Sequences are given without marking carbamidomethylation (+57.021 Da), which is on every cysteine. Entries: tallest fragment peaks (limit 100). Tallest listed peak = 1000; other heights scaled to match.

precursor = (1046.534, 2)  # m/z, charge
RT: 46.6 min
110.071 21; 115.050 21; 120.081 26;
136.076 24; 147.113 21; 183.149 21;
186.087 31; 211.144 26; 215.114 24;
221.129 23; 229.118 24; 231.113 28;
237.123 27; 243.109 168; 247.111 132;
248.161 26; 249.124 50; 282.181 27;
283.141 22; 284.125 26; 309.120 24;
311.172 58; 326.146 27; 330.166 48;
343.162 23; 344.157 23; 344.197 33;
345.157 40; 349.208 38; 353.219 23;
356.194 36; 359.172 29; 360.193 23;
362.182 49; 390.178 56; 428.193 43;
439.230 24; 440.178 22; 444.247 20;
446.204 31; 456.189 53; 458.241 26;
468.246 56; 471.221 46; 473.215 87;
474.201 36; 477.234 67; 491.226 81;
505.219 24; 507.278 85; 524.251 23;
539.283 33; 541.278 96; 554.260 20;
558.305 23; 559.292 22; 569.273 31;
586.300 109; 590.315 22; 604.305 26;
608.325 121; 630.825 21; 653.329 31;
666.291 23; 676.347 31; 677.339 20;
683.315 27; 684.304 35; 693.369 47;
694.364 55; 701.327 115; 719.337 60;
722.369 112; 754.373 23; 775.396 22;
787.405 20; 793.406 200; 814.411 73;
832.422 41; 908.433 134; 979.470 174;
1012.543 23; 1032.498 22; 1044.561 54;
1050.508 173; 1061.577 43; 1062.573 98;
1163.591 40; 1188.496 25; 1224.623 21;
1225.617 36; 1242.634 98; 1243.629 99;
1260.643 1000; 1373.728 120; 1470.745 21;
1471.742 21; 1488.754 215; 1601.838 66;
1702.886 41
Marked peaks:
- 147.113: y1
- 248.161: y2
- 349.208: y3
- 507.278: y5
- 608.325: y6
- 722.369: y7
- 793.406: y8
- 908.433: y9
- 979.470: y10
- 1050.508: y11
- 1163.591: y12
- 1260.643: y13
- 630.825: y13++
- 1373.728: y14
- 1488.754: y15
- 1601.838: y16
- 1702.886: y17
- 115.050: b2
- 243.109: b3
- 390.178: b4
- 491.226: b5
- 604.305: b6
- 719.337: b7
- 832.422: b8
- 590.315: y6-H2O
- 775.396: y8-H2O
- 1032.498: y11-H2O
- 1242.634: y13-H2O
- 1470.745: y15-H2O
- 473.215: b5-H2O
- 474.201: b5-NH3
- 586.300: b6-H2O
- 701.327: b7-H2O
- 814.411: b8-H2O
- 215.114: a3
- 362.182: a4
- 183.149: int. LP-CO
- 186.087: int. GQ
- 211.144: int. LP
- 221.129: int. FT-CO
- 229.118: int. ID
- 231.113: int. FT-H2O
- 249.124: int. FT
- 282.181: int. PLA
- 330.166: int. TID
- 344.157: int. ANTG
- 353.219: int. PLAA
- 468.246: int. PLAAD
- 477.234: int. FTID
- 539.283: int. PLAADA
- 120.081: immonium F
- 1243.629: y13-H2O 13C
- 1471.742: y15-H2O 13C
Ranking:
#1 GGQFTIDLPLAADANTGTTTK [0.99]
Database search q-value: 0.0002 | Measured neutral mass: 2091.053 Da | Cleavage: one end was not made by the enzyme

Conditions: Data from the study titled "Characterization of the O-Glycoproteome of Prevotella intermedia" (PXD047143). Species of origin: Prevotella intermedia ATCC 25611 = DSM 20706. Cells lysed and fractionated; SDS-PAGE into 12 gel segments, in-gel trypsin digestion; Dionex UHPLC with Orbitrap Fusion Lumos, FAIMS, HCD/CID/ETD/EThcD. Protein cleavage by trypsin. Tandem mass spectra were obtained on Orbitrap Fusion Lumos.